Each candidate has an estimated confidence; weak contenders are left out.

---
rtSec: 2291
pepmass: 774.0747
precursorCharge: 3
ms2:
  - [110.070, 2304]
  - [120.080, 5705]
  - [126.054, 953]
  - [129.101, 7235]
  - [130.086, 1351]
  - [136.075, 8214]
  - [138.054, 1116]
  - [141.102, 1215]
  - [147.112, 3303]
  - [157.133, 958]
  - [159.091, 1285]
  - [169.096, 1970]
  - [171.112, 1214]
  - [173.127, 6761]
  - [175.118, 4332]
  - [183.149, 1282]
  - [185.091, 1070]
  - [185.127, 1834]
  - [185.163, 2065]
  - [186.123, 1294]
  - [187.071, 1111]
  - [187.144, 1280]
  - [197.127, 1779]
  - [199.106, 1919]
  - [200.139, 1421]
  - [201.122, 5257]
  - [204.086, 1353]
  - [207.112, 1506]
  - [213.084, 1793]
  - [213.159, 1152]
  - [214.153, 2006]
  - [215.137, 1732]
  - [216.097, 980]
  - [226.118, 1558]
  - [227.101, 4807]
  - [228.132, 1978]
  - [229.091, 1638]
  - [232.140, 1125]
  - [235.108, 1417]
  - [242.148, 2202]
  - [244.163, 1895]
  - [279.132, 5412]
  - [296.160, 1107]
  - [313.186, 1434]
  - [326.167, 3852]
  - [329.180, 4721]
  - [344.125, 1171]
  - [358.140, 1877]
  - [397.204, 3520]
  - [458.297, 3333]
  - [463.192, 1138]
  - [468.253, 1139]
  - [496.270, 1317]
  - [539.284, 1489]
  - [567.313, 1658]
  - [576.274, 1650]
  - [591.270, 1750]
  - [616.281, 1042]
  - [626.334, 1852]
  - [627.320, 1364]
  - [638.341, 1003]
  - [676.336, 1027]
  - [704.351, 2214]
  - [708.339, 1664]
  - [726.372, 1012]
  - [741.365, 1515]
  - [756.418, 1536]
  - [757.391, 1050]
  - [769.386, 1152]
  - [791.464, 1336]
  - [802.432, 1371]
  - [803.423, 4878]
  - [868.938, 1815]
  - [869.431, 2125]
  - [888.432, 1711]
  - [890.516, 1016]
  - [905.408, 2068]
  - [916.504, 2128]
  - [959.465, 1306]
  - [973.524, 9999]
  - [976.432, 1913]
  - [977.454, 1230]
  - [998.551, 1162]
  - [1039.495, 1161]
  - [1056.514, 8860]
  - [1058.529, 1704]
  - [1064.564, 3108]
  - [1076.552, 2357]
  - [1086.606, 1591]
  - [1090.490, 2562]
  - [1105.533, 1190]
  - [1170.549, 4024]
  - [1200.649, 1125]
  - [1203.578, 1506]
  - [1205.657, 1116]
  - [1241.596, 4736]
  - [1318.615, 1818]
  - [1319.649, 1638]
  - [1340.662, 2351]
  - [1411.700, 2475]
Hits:
  TVQIAAPEVAVANPAFDVTHNR: very strong
Mass error: +2.2 ppm
Bonds covered: 13 of 21
Ion assignments:
110.070 immonium H
120.080 immonium F
173.127 a2
175.118 y1
201.122 b2
242.148 int AVA
313.186 int QIA
326.167 int PEV
329.180 b3
397.204 int APEV
496.270 b5-NH3
567.313 b6-NH3
626.334 y5
741.365 y6
868.938 y16++
888.432 y7
959.465 y8
1039.495 y9-NH3
1056.514 y9
1170.549 y10
1241.596 y11
1340.662 y12
1411.700 y13

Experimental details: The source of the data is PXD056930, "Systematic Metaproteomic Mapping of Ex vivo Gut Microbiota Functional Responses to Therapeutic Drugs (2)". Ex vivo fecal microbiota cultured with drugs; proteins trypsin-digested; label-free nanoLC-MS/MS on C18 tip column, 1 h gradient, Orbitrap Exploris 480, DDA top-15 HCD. Proteolytic enzyme: trypsin. Spectra were recorded on Orbitrap Exploris 480 using HCD fragmentation.